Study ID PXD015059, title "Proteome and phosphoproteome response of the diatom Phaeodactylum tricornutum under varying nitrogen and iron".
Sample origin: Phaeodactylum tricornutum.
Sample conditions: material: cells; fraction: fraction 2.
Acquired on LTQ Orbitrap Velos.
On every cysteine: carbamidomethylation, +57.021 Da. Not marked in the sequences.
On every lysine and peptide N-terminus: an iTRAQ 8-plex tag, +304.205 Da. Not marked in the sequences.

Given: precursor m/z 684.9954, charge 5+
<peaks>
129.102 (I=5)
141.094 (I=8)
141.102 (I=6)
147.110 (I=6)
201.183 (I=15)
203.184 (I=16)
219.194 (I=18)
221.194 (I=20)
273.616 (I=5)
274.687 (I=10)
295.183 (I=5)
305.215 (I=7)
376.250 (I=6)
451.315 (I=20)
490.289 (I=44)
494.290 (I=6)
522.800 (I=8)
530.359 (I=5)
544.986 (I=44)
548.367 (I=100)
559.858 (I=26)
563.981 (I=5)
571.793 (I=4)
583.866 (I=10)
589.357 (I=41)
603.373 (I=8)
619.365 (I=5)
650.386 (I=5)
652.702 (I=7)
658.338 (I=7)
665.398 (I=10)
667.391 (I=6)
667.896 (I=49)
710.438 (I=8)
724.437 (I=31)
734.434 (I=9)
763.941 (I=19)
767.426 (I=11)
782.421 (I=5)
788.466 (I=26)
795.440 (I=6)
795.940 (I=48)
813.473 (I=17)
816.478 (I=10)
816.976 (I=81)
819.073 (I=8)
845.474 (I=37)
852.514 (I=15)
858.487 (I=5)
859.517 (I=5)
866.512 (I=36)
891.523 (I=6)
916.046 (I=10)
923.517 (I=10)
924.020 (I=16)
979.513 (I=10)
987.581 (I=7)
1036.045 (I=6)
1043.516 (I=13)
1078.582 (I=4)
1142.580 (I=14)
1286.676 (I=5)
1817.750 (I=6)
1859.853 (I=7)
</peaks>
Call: ANVPKSELQGVVGGM(ox)YKADPK - very high
Mass error: -3.4 ppm
Order not fixed by the main ion series: P4-K5, G14-M15, A18-D19
Fragment ions: 274.687 is y2^2+, 305.215 is whole tag, 376.250 is b1, 451.315 is y1, 490.289 is b2, 530.359 is y2-H2O, 548.367 is y2, 559.858 is b5^2+, 563.981 is y10^3+, 583.866 is y5^2+, 589.357 is b3, 603.373 is b6^2+, 619.365 is int(KAD), 665.398 is y6^2+, 667.896 is b7^2+, 724.437 is b8^2+, 734.434 is y4, 763.941 is y9-CH4SO^2+, 767.426 is y8^2+, 782.421 is int(YKAD), 788.466 is b9^2+, 795.940 is y9^2+, 813.473 is y10-CH4SO^2+, 816.976 is b10^2+, 845.474 is y10^2+, 859.517 is int(PKSEL), 866.512 is b11^2+, 891.523 is y12-CH4SO^2+, 916.046 is b12^2+, 923.517 is y12^2+, 924.020 is y12^2+ isotope, 987.581 is int(PKSELQ)